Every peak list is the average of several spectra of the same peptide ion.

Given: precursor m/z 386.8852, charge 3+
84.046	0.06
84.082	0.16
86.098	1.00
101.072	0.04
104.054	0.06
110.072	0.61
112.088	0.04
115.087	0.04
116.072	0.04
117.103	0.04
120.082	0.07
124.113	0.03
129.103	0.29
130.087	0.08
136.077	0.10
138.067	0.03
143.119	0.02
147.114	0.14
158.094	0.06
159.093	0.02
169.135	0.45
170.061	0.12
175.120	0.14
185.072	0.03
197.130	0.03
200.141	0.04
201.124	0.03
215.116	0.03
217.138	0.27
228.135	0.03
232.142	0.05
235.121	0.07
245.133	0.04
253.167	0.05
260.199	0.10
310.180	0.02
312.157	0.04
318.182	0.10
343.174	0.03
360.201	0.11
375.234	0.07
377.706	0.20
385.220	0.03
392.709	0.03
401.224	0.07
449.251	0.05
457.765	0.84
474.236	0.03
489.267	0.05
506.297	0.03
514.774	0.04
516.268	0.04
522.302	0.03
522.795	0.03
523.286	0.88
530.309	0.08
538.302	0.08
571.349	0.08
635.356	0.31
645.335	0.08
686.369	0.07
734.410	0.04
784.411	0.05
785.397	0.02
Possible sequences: {"LMIRDGIQGR": "99%"}
Annotated peaks:
84.046	0.06 "imm(Q-17)"
84.082	0.16 "unknown"
86.098	1.00 "imm(L/I)"
101.072	0.04 "imm(Q)"
104.054	0.06 "imm(M)"
110.072	0.61 "unknown"
112.088	0.04 "imm(R-17)"
115.087	0.04 "unknown"
116.072	0.04 "unknown"
117.103	0.04 "unknown"
120.082	0.07 "unknown"
124.113	0.03 "unknown"
129.103	0.29 "unknown"
130.087	0.08 "unknown"
136.077	0.10 "unknown"
138.067	0.03 "unknown"
143.119	0.02 "unknown"
147.114	0.14 "unknown"
158.094	0.06 "y1-17"
159.093	0.02 "unknown"
169.135	0.45 "unknown"
170.061	0.12 "unknown"
175.120	0.14 "y1"
185.072	0.03 "unknown"
197.130	0.03 "unknown"
200.141	0.04 "unknown"
201.124	0.03 "unknown"
215.116	0.03 "y2-17"
217.138	0.27 "a2"
228.135	0.03 "unknown"
232.142	0.05 "y2"
235.121	0.07 "unknown"
245.133	0.04 "b2"
253.167	0.05 "unknown"
260.199	0.10 "unknown"
310.180	0.02 "unknown"
312.157	0.04 "unknown"
318.182	0.10 "unknown"
343.174	0.03 "y3-17"
360.201	0.11 "y3"
375.234	0.07 "unknown"
377.706	0.20 "unknown"
385.220	0.03 "int. IRD"
392.709	0.03 "y7-17^2"
401.224	0.07 "y7^2"
449.251	0.05 "y8-17^2"
457.765	0.84 "y8^2"
474.236	0.03 "unknown"
489.267	0.05 "unknown"
506.297	0.03 "unknown"
514.774	0.04 "y9-17^2"
516.268	0.04 "int. MIRD"
522.302	0.03 "unknown"
522.795	0.03 "unknown"
523.286	0.88 "y9^2"
530.309	0.08 "y5"
538.302	0.08 "unknown"
571.349	0.08 "unknown"
635.356	0.31 "unknown"
645.335	0.08 "y6"
686.369	0.07 "b6"
734.410	0.04 "unknown"
784.411	0.05 "y7-17"
785.397	0.02 "unknown"

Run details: Sample source (organism): Escherichia coli. Peptide fragmentation: HCD.